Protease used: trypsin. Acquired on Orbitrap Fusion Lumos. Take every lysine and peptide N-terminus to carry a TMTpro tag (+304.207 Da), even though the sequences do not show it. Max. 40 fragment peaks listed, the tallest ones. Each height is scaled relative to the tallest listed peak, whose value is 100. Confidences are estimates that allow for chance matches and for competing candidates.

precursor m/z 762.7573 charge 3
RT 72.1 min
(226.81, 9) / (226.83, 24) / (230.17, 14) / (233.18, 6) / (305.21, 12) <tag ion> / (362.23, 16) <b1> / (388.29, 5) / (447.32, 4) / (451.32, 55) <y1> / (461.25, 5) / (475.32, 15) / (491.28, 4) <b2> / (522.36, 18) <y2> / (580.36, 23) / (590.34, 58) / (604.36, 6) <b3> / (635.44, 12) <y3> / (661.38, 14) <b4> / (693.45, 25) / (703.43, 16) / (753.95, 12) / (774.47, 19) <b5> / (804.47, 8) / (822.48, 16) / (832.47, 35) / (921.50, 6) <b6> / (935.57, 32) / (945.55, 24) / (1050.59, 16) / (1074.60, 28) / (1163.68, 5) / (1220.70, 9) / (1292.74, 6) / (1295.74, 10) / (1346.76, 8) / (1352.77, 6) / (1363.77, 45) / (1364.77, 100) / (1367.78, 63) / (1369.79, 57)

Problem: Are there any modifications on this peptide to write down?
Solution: Yes, record oxidation on M6.

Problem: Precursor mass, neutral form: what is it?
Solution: 2285.250 Da, i.e. (m/z − 1.00728) × 3.

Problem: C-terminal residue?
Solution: K (lysine).

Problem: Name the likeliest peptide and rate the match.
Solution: GELGIM[+15.9949]GTELNSELAK (confidence 0.99)
Probable co-eluting peptide: GIDLELEK, charge 2, m/z 762.96; its peaks: b2 475.32, y2 580.36, b3 590.34, y3 693.45, b4 703.43, y4 822.48, b5 832.47, y5 935.57, b6 945.55, y6 1050.59, b7 1074.60, y7 1163.68